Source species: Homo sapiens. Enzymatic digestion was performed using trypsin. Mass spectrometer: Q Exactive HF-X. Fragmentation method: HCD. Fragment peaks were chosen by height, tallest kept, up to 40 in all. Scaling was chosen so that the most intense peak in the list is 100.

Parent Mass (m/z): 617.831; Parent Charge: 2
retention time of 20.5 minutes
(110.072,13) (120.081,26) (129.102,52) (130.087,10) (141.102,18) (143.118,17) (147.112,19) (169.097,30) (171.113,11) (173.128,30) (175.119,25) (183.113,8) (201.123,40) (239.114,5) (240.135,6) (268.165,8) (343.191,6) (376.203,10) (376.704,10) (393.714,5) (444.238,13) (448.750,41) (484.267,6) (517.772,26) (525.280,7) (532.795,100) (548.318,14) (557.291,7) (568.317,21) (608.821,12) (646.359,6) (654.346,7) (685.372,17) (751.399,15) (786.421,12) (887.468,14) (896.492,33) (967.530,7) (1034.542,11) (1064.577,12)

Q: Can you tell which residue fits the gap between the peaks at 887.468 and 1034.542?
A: The difference is 147.074, which corresponds to phenylalanine (F), residue mass 147.068.

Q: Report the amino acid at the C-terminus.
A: Arginine, i.e. R.

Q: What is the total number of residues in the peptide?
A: Residues: 11.

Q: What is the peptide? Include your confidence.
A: SLFTTHSSAKR
Match probability: 99%

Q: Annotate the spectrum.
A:
- y1+ +R, 175.12
- y5+, 548.32
- y6+ +H, 685.37
- y6++, 343.19
- y7+ +T, 786.42
- y7++, 393.71
- y8+ +T, 887.47
- y8++, 444.24
- y9+ +F, 1034.54
- y9++, 517.77
- b2+ +SL, 201.12
- b2-H2O+, 183.11
- a2+, 173.13
- parent-H2O++, 608.82
- immonium H, 110.07
- immonium F, 120.08

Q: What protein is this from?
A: Replication termination factor 2 (RTF2, Q9BY42), residues 280 to 290.